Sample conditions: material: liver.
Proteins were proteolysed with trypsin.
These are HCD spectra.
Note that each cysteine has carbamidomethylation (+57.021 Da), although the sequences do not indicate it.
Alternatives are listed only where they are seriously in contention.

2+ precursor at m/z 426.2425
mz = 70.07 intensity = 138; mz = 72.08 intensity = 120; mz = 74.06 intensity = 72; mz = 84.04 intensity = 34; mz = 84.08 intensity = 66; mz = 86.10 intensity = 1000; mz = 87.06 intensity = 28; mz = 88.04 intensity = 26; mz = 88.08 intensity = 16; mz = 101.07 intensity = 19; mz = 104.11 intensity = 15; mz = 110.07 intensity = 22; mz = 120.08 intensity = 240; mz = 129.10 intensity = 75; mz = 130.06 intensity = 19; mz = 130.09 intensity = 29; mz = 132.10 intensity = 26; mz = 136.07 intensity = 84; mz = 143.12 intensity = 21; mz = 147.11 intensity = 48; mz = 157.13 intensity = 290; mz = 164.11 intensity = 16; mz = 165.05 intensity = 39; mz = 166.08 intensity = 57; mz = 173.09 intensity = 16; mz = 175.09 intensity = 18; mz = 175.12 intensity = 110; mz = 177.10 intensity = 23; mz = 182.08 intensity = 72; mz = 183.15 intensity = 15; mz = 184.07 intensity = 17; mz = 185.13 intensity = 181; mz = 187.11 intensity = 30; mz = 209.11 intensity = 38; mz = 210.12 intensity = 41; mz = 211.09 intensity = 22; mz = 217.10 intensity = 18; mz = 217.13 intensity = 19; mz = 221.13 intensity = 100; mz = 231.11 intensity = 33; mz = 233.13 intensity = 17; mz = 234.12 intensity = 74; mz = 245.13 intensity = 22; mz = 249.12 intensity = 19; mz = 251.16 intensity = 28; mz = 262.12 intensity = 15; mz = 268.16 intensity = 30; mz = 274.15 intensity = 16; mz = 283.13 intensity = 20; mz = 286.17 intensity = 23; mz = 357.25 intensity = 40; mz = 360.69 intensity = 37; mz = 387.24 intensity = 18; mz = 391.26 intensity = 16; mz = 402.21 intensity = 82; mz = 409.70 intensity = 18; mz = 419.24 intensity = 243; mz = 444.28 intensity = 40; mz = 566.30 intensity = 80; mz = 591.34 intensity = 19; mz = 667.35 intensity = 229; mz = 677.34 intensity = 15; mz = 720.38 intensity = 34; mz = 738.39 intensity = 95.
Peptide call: LATFPFR
Estimated confidence: 95%
Monoisotopic mass: 850.4701 Da
Mass error: +0.4 ppm
Bond coverage: 5 of 6
Precursor neutral mass: 850.470 Da
Interpreted peaks:
Imm-P	70.07
Imm-T	74.06
Imm-L/I	86.10
Imm-F	120.08
a2	157.13
int(AT)	173.09
y1	175.12
b2	185.13
int(FP-CO)	217.13
int(TF-CO)	221.13
int(TF-H2O)	231.11
int(FP)	245.13
int(TF)	249.12
b3-H2O	268.16
b3	286.17
y6-H2O²⁺	360.69
y3-NH3	402.21
y3	419.24
y4	566.30
y5	667.35
y6-H2O	720.38
y6	738.39